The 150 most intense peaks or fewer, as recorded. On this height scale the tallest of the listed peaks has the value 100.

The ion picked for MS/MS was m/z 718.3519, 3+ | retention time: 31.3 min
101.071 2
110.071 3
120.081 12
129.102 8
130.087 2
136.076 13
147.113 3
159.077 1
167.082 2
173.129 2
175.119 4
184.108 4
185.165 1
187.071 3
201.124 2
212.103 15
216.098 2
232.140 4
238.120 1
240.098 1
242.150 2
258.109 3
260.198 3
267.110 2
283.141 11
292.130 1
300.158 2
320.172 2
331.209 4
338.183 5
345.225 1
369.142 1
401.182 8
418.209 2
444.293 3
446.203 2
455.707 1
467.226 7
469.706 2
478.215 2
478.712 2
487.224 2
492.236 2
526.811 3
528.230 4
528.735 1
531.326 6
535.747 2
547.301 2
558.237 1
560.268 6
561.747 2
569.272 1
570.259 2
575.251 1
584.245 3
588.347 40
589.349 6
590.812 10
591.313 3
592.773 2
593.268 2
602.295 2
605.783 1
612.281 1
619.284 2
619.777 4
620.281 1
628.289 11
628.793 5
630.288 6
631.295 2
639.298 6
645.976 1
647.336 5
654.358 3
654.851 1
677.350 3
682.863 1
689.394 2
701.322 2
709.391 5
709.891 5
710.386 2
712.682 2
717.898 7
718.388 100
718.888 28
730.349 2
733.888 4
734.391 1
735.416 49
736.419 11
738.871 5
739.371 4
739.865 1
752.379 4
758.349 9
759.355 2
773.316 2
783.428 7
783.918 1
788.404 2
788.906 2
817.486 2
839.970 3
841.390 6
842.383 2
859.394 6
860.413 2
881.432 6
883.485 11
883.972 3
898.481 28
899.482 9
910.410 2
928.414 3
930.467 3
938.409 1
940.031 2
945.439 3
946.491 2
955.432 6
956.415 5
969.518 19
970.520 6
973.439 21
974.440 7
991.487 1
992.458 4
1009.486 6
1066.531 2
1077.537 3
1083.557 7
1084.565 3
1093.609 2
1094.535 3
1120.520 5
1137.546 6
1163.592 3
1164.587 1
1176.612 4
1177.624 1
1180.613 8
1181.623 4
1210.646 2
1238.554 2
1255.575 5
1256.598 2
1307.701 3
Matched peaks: 101.071 (imm(Q)); 110.071 (imm(H)); 120.081 (imm(F)); 136.076 (imm(Y)); 173.129 (a2); 175.119 (y1); 184.108 (internal-NP-CO); 201.124 (b2); 212.103 (internal-NP); 216.098 (internal-TN); 232.140 (y2); 267.110 (internal-HE); 283.141 (internal-PNA); 292.130 (internal-YQ); 320.172 (b3-H2O); 331.209 (y3); 338.183 (b3); 444.293 (y4); 446.203 (internal-PNAY); 467.226 (b4); 478.215 (b8-H2O^2+); 478.712 (b8-H2O^2+ M+1); 487.224 (b8^2+); 531.326 (y5); 535.747 (b9^2+); 588.347 (y6); 589.349 (y6 M+1); 590.812 (y11^2+); 591.313 (y11^2+ M+1); 592.773 (b10^2+); 602.295 (a5); 612.281 (b5-H2O); 619.284 (b11-H2O^2+); 619.777 (b11-NH3^2+); 620.281 (b11-NH3^2+ M+1); 628.289 (b11^2+); 628.793 (b11^2+ M+1); 630.288 (b5); 631.295 (b5 M+1); 712.682 (p-NH3^3+); 730.349 (a6); 735.416 (y7); 736.419 (y7 M+1); 758.349 (b6); 759.355 (b6 M+1); 841.390 (b7-H2O); 859.394 (b7); 898.481 (y8); 899.482 (y8 M+1); 945.439 (a8); 955.432 (b8-H2O); 956.415 (b8-NH3); 969.518 (y9); 970.520 (y9 M+1); 973.439 (b8); 974.440 (b8 M+1); 1066.531 (y10-NH3); 1083.557 (y10); 1084.565 (y10 M+1); 1163.592 (y11-NH3); 1164.587 (y11-NH3 M+1); 1180.613 (y11); 1181.623 (y11 M+1); 1238.554 (b11-NH3); 1255.575 (b11)
Peptide candidates:
  SLHEYQTNPNAYFGSIVGR (99%)
Modifications: none
Calculated monoisotopic mass: 2152.0338 Da
Precursor error: +0.0 ppm
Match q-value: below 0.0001
Protein match: Aldose 1-epimerase (Celly_1099, F0RFI0)
Protein positions: 63-81
Protein's organism: Cellulophaga lytica
Residues the ladder does not order: S1-L2
Probable second peptide in the scan: DAIQQEIFDETK, charge 2, m/z 718.85; its peaks: 147.113 (y1); 187.071 (b2); 300.158 (b3); 639.298 (y5); 752.379 (y6); 881.432 (y7); 1009.486 (y8); 1137.546 (y9)

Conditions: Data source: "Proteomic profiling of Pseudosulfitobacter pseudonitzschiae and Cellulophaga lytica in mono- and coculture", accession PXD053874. The study covers Cellulophaga lytica and Pseudosulfitobacter pseudonitzschiae. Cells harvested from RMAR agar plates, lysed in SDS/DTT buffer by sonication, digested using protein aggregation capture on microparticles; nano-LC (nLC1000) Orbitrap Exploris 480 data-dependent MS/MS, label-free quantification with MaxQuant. Experimental condition: material: cells from agar colonies; medium: RMAR agar (1.2% agar). The proteins were cleaved with trypsin. Mass spectrometer Orbitrap Exploris 480, fragmentation HCD.